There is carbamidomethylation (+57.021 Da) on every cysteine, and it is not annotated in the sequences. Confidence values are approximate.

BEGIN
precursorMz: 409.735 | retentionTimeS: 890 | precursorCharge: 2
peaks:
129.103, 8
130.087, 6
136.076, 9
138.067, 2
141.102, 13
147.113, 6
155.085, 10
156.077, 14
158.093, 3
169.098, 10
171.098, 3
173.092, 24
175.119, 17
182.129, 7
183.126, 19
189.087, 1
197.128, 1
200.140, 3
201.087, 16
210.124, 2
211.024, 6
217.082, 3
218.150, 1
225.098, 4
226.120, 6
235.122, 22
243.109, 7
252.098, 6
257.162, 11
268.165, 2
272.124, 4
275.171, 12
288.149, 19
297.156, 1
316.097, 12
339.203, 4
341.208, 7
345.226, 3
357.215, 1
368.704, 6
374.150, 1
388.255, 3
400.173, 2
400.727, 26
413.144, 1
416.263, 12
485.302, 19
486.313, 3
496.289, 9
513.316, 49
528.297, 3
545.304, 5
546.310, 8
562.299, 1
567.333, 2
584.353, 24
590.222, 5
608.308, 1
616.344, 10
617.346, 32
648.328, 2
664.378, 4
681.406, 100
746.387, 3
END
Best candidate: HPAPQLR
Estimated probability: 99%
Elemental formula: C36H59N13O9
Calculated monoisotopic mass: 817.4559 Da
Protein match: YncI copper-binding domain-containing protein (BruAb1_0054, Q57FW2)
Location: 165-171
Taxon: Brucella abortus
Order taken from the database: Q5-L6
Interpreted peaks:
mz,ion
141.102,internal PA-CO
158.093,y1-NH3
169.098,internal PA
175.119,y1
226.120,internal PQ
235.122,b2
257.162,y4^2+
288.149,b3-H2O
297.156,internal APQ
339.203,internal PQL
341.208,y6^2+
400.727,parent-H2O^2+
416.263,y3
496.289,y4-NH3
513.316,y4
567.333,y5-NH3
584.353,y5
664.378,y6-NH3
681.406,y6

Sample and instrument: The sample material stems from Brucella abortus. The sample: strain: 104-M; material: cells. The protein sample was treated with trypsin for digestion. Analysis was carried out on Q Exactive.